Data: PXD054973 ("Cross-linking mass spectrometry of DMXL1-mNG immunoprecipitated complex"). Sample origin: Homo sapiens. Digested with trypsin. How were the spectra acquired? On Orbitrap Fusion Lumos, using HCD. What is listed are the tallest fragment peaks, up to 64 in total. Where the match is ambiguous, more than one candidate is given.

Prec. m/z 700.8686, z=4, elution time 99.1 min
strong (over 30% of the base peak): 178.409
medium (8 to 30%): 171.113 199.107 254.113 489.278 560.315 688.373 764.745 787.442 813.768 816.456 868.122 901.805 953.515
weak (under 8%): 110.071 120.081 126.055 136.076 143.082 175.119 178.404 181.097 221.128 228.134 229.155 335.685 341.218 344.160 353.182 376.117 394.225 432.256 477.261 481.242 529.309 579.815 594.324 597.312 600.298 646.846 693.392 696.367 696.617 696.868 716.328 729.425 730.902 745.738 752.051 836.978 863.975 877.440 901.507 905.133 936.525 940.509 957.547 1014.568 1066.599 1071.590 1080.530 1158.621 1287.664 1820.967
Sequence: PTYFGPEHAQVLSGHLLHSSLPGLSR (confident)
Molecular formula: C127H194N36O36 | Precursor mass error: -0.1 ppm | Intensity explained: 40% | Source protein: DmX-like protein 1 (DMXL1, Q9Y485) | Organism: Homo sapiens | Neutral mass: 2799.445 Da | Peptide ends: one end was not made by the enzyme
Labelled peaks: 787.442 [y15++] | 868.122 [y24+++] | 813.768 [y23+++] | 764.745 [y22+++] | 816.456 [y8+] | 953.515 [y9+] | 901.805 [y25+++] | 171.113 [a2+] | 199.107 [b2+] | 529.309 [y5+] | 477.261 [y9++] | 136.076 [Y immonium] | 344.160 [b3-H2O+] | 696.617 [p-NH3++++] | 696.868 [p-NH3++++ M+1] | 729.425 [y7+] | 110.071 [H immonium] | 936.525 [y18++] | 120.081 [F immonium] | 696.367 [p-H2O++++] | 181.097 [b2-H2O+] | 432.256 [y4+] | 836.978 [y16++] | 175.119 [y1+] | 1066.599 [y10+] | 341.218 [internal QVL] | 745.738 [y21+++] | 730.902 [y14++]